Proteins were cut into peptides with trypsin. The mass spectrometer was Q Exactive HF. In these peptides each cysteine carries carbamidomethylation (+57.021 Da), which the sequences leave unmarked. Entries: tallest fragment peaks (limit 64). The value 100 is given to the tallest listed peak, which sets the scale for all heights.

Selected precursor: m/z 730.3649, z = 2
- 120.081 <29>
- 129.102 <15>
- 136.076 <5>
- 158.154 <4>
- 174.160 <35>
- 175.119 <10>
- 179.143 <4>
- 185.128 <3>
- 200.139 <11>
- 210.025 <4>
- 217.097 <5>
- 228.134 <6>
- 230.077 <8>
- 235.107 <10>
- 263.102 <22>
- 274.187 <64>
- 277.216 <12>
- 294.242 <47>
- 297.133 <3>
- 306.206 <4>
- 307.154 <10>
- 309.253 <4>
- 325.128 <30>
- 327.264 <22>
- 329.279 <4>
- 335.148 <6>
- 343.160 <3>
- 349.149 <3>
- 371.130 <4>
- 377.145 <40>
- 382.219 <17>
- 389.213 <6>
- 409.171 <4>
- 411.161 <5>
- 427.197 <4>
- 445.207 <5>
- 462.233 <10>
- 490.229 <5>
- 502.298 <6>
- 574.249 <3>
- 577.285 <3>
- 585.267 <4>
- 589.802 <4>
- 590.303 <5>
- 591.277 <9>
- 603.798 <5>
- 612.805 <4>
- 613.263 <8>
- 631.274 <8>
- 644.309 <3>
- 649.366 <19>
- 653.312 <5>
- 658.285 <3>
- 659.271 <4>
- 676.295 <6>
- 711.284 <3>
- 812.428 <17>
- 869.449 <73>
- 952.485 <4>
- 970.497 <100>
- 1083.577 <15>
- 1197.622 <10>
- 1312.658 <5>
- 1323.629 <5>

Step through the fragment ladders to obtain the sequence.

Taking the precursor at m/z 730.3649 with its charge of 2+, we get a neutral mass of 1458.715 Da.

Reading from the C-terminal end, the y series starts at water plus a proton (19.018):
y1 175.119: +156.101 = R
y2 274.187: +99.068 = V
y3 389.213: +115.026 = D
y4 502.298: +113.085 = L/I
y5 649.366: +147.068 = F
y6 812.428: +163.062 = Y
y7 869.449: +57.021 = G
y8 970.497: +101.048 = T
y9 1083.577: +113.080 = L/I
y10 1197.622: +114.045 = N
y11 1312.658: +115.036 = D
From the last y ion to the intact peptide (MH+): 147.06 = F

b-ion ladder, read starting at the N-terminus, from a single proton (1.007):
b2 263.102: +262.095 = maybe D + F, or M + M; order not shown
b3 377.145: +114.043 = N
b4 490.229: +113.084 = L/I
b5 591.277: +101.048 = T

FDNLTGYFIDVR matches; calculated mass 1458.714 Da. Telling L from I takes more than these masses.

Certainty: 0.99
Fragment assignments: 970.50 y8; 869.45 y7; 274.19 y2; 377.15 b3; 120.08 F immonium; 263.10 b2; 649.37 y5; 812.43 y6; 1083.58 y9; 200.14 int NL-28; 1197.62 y10; 175.12 y1; 462.23 a4; 235.11 a2; 591.28 b5; 631.27 b6-17; 230.08 int DN; 228.13 int NL; 389.21 y3; 502.30 y4; 136.08 Y immonium; 490.23 b4; 1312.66 y11; 952.49 y8-18; 343.16 int DNL; 349.15 a3; 574.25 b5-17